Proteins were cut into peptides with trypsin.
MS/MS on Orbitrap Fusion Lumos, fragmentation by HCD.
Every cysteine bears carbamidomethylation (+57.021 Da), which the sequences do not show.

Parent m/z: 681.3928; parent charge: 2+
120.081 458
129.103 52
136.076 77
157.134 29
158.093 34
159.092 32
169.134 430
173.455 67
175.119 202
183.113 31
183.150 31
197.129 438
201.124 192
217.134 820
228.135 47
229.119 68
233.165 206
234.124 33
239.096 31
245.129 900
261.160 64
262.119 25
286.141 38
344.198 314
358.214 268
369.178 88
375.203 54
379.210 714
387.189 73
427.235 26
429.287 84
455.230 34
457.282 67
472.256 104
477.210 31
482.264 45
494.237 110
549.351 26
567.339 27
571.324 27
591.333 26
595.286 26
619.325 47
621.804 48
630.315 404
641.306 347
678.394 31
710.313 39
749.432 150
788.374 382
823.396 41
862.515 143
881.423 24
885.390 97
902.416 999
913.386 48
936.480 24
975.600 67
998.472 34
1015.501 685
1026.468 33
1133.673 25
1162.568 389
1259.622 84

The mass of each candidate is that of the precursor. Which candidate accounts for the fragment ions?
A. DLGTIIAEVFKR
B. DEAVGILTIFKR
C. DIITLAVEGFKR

A

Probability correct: 99%
Labelled peaks: y(1) +R 175.119 | y(4) +VFK 549.351 | y(5) +E 678.394 | y(6) +A 749.432 | y(7) +I 862.515 | y(8) +I 975.600 | y(10) +GT 1133.673 | y(10)++ 567.339 | b(2) +DL 229.119 | b(3) +G 286.141 | b(4) +T 387.189 | y(1)-NH3 158.093 | b(4)-H2O 369.178 | b(5)-H2O 482.264 | a(2) 201.124 | immonium F 120.081
Another precursor seems to contribute: VPFLNFFDGFR, 2+, precursor 679.85. Ions: b(2) 197.129 | b(3) 344.198 | y(3) 379.210 | b(4) 457.282 | y(4) 494.237 | b(5) 571.324 | y(5) 641.306 | y(6) 788.374 | y(7) 902.416 | y(8) 1015.501 | y(9) 1162.568 | y(10) 1259.622